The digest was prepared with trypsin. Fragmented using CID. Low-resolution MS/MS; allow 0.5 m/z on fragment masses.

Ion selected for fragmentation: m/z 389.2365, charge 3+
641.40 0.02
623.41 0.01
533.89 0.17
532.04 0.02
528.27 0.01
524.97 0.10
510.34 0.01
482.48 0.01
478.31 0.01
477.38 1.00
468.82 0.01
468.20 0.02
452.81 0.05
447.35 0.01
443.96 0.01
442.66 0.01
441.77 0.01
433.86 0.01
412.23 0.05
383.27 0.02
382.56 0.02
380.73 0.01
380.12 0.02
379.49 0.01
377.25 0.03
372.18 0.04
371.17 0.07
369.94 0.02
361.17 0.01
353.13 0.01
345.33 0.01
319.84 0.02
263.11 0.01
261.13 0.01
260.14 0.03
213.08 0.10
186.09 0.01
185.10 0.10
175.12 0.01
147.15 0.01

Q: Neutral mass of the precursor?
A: From (m/z − 1.00728) × 3 we get 1164.688 Da.

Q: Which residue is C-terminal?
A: That is lysine (K).

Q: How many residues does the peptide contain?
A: Residue count: 11.

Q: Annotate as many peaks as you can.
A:
412.23	y4
319.84	y6^2
377.25	y7^2
477.38	y9^2
533.89	y10^2
213.08	b2
524.97	y10-18^2
185.10	a2

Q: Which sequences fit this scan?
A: VLSLDLIGHAK
Assignment confidence: near certain, 99%
Next best: nothing close

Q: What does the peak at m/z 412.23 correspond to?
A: The peak at m/z 412.23 is y4: the last 4 residues (GHAK), charge 1+.

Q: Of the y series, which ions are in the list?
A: y4, y6, y7, y9 and y10.

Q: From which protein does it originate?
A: Cysteine--tRNA ligase (cysS, A0A1M5ZLV3, Butyrivibrio fibrisolvens), residues 403 to 413.

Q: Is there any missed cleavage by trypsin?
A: None were missed.